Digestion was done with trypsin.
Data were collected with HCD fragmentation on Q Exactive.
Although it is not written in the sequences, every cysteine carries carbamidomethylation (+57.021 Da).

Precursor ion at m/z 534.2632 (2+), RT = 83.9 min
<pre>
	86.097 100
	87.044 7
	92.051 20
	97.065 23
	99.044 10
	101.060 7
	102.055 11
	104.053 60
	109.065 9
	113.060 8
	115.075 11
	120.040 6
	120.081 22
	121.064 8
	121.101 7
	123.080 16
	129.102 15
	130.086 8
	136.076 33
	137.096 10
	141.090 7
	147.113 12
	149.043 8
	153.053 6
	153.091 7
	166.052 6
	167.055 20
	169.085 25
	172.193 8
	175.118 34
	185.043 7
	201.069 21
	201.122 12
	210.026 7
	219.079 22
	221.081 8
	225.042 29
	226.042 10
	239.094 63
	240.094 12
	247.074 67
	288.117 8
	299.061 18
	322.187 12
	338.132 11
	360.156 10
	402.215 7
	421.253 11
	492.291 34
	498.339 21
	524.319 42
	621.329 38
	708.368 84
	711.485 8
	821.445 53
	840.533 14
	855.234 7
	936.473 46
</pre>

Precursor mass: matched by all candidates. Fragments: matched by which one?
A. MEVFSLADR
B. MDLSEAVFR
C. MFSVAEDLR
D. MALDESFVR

It's B: MDLSEAVFR.

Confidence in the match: high, 99%
Peaks accounted for: 86.097 imm L/I, 102.055 imm E, 104.053 imm M, 120.081 imm F, 175.118 y1, 201.122 internal LS, 219.079 a2, 247.074 b2, 288.117 internal SEA, 322.187 y2, 360.156 b3, 402.215 y7-H2O²⁺, 421.253 y3, 492.291 y4, 621.329 y5, 708.368 y6, 821.445 y7, 936.473 y8